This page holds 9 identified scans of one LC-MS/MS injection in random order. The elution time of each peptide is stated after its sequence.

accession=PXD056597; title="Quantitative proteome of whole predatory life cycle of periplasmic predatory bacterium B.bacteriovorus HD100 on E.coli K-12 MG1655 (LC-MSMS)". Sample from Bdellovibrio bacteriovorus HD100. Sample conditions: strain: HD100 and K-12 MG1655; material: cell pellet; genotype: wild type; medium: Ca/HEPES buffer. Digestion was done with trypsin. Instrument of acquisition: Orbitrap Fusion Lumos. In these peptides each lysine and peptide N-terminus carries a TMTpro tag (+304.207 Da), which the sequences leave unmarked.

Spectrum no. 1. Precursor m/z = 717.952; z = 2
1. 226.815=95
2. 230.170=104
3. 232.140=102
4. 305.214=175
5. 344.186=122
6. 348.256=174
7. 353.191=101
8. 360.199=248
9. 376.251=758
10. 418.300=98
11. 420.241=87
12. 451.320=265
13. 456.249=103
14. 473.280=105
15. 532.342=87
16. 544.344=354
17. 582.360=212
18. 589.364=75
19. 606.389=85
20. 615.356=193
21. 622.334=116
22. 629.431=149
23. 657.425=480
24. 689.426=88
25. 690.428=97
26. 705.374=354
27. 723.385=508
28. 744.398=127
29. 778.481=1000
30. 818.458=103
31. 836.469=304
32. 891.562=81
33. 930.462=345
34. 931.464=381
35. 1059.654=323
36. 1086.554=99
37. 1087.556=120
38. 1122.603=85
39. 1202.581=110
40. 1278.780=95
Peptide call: APAIPVMK - 0.98
Annotation:
y1+	451.32
y2+	582.36
y4+	778.48
y5+	891.56
y7+	1059.65
b1+	376.25
b3+	544.34
b4+	657.43
a1+	348.26
a4+	629.43
intact tag	305.21
Probably mixed in: DTTTIIDGVGEEAAIQGR, charge 3, m/z 717.38; its peaks: y2+ 232.14, y3+ 360.20, y4+ 473.28, y6+ 615.36, b3+ 622.33, b4+ 723.39, y7+ 744.40, b5+ 836.47, y9+ 930.46, y11+ 1086.55
Eluted at 68.6 min

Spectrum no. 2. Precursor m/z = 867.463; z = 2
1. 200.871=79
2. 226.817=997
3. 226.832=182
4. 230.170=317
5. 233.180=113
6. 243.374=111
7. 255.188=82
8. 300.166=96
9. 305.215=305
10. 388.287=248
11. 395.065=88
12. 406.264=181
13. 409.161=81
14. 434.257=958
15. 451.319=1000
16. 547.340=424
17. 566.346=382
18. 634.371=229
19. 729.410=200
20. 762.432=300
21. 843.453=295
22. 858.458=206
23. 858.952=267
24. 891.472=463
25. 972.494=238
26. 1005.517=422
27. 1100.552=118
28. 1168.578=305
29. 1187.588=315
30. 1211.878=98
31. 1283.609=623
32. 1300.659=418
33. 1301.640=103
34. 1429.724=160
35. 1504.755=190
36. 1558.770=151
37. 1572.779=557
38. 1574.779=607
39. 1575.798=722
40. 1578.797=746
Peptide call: ELSQENYDK - 0.99
Annotation:
y1+	451.32
y2+	566.35
y3+	729.41
y4+	843.45
y5+	972.49
y6+	1100.55
y7+	1187.59
y8+	1300.66
b1+	434.26
b2+	547.34
b3+	634.37
b4+	762.43
b5+	891.47
b6+	1005.52
b7+	1168.58
b8+	1283.61
a1+	406.26
prec-H2O++	858.46
prec-NH3++	858.95
intact tag	305.22
Eluted at 47.8 min

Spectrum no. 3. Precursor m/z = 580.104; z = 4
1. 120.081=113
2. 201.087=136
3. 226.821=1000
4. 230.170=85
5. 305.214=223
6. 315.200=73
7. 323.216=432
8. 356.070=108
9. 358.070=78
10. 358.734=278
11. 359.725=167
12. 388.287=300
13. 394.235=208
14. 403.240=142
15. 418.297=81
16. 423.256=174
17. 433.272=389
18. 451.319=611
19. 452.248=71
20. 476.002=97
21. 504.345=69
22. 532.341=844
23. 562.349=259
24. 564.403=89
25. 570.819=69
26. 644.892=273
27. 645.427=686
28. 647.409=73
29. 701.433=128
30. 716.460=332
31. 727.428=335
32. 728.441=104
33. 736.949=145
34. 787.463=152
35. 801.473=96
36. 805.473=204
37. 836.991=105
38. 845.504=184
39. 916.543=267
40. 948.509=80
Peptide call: QVLAEALEKFEK - 0.99
Annotation:
y1+	451.32
y3+	727.43
y5++	644.89
y6++	701.43
y7++	736.95
y8++	801.47
y9++	836.99
b1+	433.27
b2+	532.34
b3+	645.43
b4+	716.46
b5+	845.50
b6+	916.54
y2-H2O+	562.35
y7-NH3++	728.44
a2+	504.35
internal AE	201.09
imm(F)	120.08
intact tag	305.21
Eluted at 87.0 min

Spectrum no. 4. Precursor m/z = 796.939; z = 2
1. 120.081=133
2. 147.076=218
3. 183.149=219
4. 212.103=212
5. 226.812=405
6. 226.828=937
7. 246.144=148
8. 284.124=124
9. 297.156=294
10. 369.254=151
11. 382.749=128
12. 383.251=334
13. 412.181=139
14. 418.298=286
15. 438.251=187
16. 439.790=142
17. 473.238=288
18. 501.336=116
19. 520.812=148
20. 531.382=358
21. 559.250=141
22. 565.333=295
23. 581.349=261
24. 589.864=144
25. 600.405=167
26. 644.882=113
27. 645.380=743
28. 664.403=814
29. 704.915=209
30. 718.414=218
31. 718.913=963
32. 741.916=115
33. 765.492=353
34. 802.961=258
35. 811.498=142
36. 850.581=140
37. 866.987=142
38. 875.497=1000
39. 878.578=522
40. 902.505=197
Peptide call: LM(ox)VPNPIFDVQ - 0.98
Annotation:
y1+	147.08
y2+	246.14
b1+	418.30
b2+	565.33
b3+	664.40
b5+	875.50
b2-CH4SO+	501.34
b3-CH4SO+	600.41
b5-CH4SO+	811.50
internal PIFD	473.24
imm(F)	120.08
Eluted at 88.1 min

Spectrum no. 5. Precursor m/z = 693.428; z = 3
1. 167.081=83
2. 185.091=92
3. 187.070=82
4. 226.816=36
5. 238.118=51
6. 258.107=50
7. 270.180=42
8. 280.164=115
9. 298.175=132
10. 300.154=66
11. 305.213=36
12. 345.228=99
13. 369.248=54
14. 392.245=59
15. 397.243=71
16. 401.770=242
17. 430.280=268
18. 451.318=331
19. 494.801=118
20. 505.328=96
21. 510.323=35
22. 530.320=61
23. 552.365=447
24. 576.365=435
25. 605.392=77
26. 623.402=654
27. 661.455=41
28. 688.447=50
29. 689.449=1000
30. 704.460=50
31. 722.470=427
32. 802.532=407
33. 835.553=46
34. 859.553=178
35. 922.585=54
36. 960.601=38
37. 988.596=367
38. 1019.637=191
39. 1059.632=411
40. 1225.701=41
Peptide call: SIALIGEAPSIVATK - 0.99
Annotation:
y1+	451.32
y2+	552.37
y3+	623.40
y4+	722.47
y5+	835.55
y6+	922.59
y7+	1019.64
y7++	510.32
b1+	392.25
b2+	505.33
b3+	576.37
b4+	689.45
b5+	802.53
b6+	859.55
b7+	988.60
b8+	1059.63
y3-H2O+	605.39
y4-H2O+	704.46
b10-H2O+	1225.70
a4+	661.46
a7+	960.60
internal PS-H2O	167.08
internal PS	185.09
internal GE	187.07
internal GEA	258.11
internal PSI-H2O	280.16
internal PSI	298.18
internal IGE	300.15
internal PSIV	397.24
intact tag	305.21
Eluted at 83.4 min

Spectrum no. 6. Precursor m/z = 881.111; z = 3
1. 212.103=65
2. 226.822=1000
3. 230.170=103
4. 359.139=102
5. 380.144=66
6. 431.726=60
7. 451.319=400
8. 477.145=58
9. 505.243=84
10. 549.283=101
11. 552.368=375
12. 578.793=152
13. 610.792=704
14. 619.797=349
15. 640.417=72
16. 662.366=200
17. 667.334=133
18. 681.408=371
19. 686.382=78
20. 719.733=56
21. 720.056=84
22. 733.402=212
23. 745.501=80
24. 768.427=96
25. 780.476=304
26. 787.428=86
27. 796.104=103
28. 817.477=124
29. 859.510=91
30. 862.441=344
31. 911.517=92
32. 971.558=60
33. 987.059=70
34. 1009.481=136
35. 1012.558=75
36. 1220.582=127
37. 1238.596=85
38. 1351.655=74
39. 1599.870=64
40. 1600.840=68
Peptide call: EDIAEM(ox)QTIYDTMVETK - 0.99
Annotation:
y1+	451.32
y2+	552.37
y3+	681.41
y4+	780.48
y5+	911.52
y6+	1012.56
b2+	549.28
b3+	662.37
b4+	733.40
b5+	862.44
b6+	1009.48
b8+	1238.60
b8-H2O+	1220.58
internal YDT	380.14
Eluted at 77.2 min

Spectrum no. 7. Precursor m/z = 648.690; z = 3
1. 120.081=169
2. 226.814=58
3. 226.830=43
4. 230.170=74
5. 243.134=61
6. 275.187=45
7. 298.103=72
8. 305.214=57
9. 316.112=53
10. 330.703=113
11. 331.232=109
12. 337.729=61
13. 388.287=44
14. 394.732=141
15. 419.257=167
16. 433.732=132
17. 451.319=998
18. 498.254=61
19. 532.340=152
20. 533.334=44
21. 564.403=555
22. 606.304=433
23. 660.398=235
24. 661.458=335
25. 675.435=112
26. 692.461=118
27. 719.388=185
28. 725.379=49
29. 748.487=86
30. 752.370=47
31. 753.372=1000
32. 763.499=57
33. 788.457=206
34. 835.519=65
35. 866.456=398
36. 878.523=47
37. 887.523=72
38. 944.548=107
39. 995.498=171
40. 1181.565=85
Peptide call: EGDFLEADAQLK - 0.99
Annotation:
y1+	451.32
y2+	564.40
y3+	692.46
y4+	763.50
y5+	878.52
b3+	606.30
b4+	753.37
b5+	866.46
b6+	995.50
b8+	1181.57
y3-NH3+	675.44
a4+	725.38
internal LE	243.13
internal EAD-H2O	298.10
internal EAD	316.11
imm(F)	120.08
intact tag	305.21
Eluted at 72.2 min

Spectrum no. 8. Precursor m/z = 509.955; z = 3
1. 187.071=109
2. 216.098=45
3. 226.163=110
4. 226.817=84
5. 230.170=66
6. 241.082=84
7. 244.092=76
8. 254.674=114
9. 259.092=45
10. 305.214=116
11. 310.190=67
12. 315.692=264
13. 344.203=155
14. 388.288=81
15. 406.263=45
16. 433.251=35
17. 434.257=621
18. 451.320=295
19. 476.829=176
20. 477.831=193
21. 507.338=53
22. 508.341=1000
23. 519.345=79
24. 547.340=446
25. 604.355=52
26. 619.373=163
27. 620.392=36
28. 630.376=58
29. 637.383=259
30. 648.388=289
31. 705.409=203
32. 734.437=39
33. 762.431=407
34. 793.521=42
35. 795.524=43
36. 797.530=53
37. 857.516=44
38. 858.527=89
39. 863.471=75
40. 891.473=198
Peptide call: EITGGEEGK - 0.99
Annotation:
y1+	451.32
y1++	226.16
y2+	508.34
y2++	254.67
y3+	637.38
b1+	434.26
b2+	547.34
b3+	648.39
b4+	705.41
b5+	762.43
b6+	891.47
y3-H2O+	619.37
y3-H2O++	310.19
b3-H2O+	630.38
a1+	406.26
a2+	519.35
a3+	620.39
a5+	734.44
internal GE	187.07
internal TGG	216.10
internal EE-H2O	241.08
internal GGE	244.09
internal EE	259.09
intact tag	305.21
Eluted at 43.8 min

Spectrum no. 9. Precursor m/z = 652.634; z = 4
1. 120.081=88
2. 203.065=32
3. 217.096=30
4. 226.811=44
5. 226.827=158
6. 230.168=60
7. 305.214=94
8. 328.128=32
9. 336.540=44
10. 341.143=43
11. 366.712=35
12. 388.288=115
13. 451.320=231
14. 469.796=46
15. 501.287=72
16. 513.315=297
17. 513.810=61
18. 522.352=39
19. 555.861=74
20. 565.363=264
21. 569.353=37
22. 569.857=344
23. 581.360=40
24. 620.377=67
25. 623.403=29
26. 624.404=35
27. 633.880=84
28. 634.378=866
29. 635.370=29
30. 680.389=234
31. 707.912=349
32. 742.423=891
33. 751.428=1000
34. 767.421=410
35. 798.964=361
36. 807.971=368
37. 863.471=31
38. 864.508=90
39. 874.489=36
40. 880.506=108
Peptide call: KSNSLEFSLLLSDNK - 0.99
Annotation:
y1+	451.32
y2+	565.36
y3+	680.39
y4+	767.42
y5+	880.51
b3++	469.80
b4++	513.32
b5++	569.86
b6++	634.38
b7++	707.91
b8++	751.43
b9++	807.97
b10++	864.51
y5-NH3+	863.47
b8-H2O++	742.42
b9-H2O++	798.96
internal SD	203.07
imm(F)	120.08
intact tag	305.21
Eluted at 81.9 min